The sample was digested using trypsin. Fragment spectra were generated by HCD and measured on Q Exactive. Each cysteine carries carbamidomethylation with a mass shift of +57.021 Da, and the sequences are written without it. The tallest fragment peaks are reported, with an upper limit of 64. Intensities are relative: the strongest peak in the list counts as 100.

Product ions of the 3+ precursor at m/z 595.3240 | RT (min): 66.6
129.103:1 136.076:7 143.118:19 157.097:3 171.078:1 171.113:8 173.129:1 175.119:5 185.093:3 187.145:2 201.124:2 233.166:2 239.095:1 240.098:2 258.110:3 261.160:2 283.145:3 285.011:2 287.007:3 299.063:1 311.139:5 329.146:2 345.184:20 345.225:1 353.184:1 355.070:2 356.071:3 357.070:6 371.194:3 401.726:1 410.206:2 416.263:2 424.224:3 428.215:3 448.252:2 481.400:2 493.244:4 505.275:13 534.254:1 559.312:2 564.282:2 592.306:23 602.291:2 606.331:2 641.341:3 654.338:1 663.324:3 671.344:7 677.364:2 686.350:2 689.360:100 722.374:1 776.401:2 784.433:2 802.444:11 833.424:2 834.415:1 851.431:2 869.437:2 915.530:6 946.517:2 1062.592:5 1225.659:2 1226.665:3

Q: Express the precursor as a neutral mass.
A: Computed: 1782.950 Da. Method: (m/z − 1.00728) × 3.

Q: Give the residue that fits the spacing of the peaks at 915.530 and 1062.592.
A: For a gap of 147.062, the match is phenylalanine (F), with residue mass 147.068.

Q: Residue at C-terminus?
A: That is arginine (R).

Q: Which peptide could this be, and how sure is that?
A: AVSTSIYFLLPSGSVSR (99%)

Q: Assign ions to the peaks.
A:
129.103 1 n/a
136.076 7 immonium Y
143.118 19 a2
157.097 3 internal PS-CO
171.078 1 n/a
171.113 8 b2
173.129 1 internal SI-CO
175.119 5 y1
185.093 3 internal PS
187.145 2 n/a
201.124 2 internal SI
233.166 2 internal FL-CO
239.095 1 n/a
240.098 2 n/a
258.110 3 n/a
261.160 2 internal FL
283.145 3 internal YF-CO
285.011 2 n/a
287.007 3 n/a
299.063 1 n/a
311.139 5 internal YF
329.146 2 internal PSGS
345.184 20 y7²⁺
345.225 1 n/a
353.184 1 n/a
355.070 2 n/a
356.071 3 n/a
357.070 6 n/a
371.194 3 n/a
401.726 1 y8²⁺
410.206 2 n/a
416.263 2 n/a
424.224 3 internal IYF
428.215 3 b5-H2O
448.252 2 y4
481.400 2 n/a
493.244 4 n/a
505.275 13 y5
534.254 1 n/a
559.312 2 b6
564.282 2 n/a
592.306 23 y6
602.291 2 n/a
606.331 2 n/a
641.341 3 n/a
654.338 1 n/a
663.324 3 n/a
671.344 7 y7-H2O
677.364 2 n/a
686.350 2 n/a
689.360 100 y7
722.374 1 b7
776.401 2 n/a
784.433 2 y8-H2O
802.444 11 y8
833.424 2 n/a
834.415 1 n/a
851.431 2 b8-H2O
869.437 2 b8
915.530 6 y9
946.517 2 n/a
1062.592 5 y10
1225.659 2 y11
1226.665 3 y11+i